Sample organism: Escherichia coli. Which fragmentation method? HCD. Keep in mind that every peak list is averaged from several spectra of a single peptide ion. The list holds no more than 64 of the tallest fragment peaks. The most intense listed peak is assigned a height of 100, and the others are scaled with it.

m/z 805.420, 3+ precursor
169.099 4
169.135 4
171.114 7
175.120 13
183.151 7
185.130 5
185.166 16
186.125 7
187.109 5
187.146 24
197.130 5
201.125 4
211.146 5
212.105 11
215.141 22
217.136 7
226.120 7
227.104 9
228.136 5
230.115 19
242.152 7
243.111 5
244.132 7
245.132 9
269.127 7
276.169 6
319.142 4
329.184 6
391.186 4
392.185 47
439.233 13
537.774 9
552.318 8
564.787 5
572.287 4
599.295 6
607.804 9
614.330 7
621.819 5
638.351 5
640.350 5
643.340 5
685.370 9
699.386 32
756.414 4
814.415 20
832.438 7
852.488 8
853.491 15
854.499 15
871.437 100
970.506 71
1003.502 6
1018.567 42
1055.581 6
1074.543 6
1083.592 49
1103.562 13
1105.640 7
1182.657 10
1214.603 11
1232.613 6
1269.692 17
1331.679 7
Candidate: GKATANAAFGNAASVLVGDFIYTR 0.99
Formula: C108H168N30O33; Explained intensity: 59%; Source protein: Octaprenyl diphosphate synthase (ispB, P0AD57); Position in protein: 95-118; Organism: Escherichia coli; Order taken from the database: G1-K2, A3-A7, G10-N11
Ion assignments: 169.099 = b2-17 | 175.120 = y1 | 186.125 = b2 | 187.109 = internal-SV | 212.105 = internal-AAS-18 | 226.120 = internal-ATA-18 | 230.115 = internal-AAS | 243.111 = internal-GNA | 244.132 = internal-ATA | 276.169 = y2 | 319.142 = internal-FGN | 329.184 = internal-AASV | 439.233 = y3 | 537.774 = b12^2 | 552.318 = y4 | 607.804 = b14-18^2 | 614.330 = b7 | 685.370 = b8 | 699.386 = y5 | 814.415 = y6 | 832.438 = b9 | 871.437 = y7 | 970.506 = y8 | 1003.502 = b11 | 1074.543 = b12 | 1083.592 = y9 | 1182.657 = y10 | 1214.603 = b14-18 | 1232.613 = b14 | 1269.692 = y11 | 1331.679 = b15